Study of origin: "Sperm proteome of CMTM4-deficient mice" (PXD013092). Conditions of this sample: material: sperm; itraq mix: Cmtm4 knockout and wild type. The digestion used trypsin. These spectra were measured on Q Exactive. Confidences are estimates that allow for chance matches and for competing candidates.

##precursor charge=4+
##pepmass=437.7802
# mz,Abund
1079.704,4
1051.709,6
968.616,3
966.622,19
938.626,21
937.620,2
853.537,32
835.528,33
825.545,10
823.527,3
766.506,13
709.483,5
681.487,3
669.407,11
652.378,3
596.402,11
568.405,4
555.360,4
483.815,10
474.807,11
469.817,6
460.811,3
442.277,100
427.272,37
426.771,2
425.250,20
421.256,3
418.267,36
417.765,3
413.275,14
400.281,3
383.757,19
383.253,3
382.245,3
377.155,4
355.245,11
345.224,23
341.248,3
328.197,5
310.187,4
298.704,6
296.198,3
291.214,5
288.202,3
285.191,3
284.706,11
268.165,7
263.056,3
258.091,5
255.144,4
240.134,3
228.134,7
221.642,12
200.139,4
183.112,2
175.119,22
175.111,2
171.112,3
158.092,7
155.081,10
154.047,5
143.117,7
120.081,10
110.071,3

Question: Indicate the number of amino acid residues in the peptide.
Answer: The peptide has 15 residues.

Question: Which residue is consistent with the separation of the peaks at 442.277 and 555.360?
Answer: The peaks are 113.083 apart, matching leucine or isoleucine (L/I) with residue mass 113.084.

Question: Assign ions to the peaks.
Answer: 175.119 y1 +R | 288.202 y2 +I | 345.224 y3 +G | 442.277 y4 +P | 221.642 y4++ | 555.360 y5 +L | 669.407 y6 +N | 400.281 b2 +[iTRAQ4plex]-RV | 596.402 b4 +PV | 298.704 b4++ | 709.483 b5 +L | 355.245 b5++ | 766.506 b6 +G | 383.757 b6++ | 853.537 b7 +S | 427.272 b7++ | 966.622 b8 +L | 483.815 b8++ | 1079.704 b9 +L | 158.092 y1-NH3 | 328.197 y3-NH3 | 425.250 y4-NH3 | 652.378 y6-NH3 | 383.253 b2-NH3 | 835.528 b7-H2O | 418.267 b7-H2O++ | 474.807 b8-H2O++ | 568.405 a4 | 681.487 a5 | 825.545 a7 | 938.626 a8 | 1051.709 a9 | 143.117 internal LG-CO | 155.081 internal PG | 171.112 internal LG | 200.139 internal LN-CO | 228.134 internal LN | 268.165 internal LPG | 296.198 internal VPV

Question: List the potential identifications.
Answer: [iTRAQ4plex]-RVPVLGSLLNLPGIR
Match confidence: almost certain, 99%
Lower-ranked matches: n/a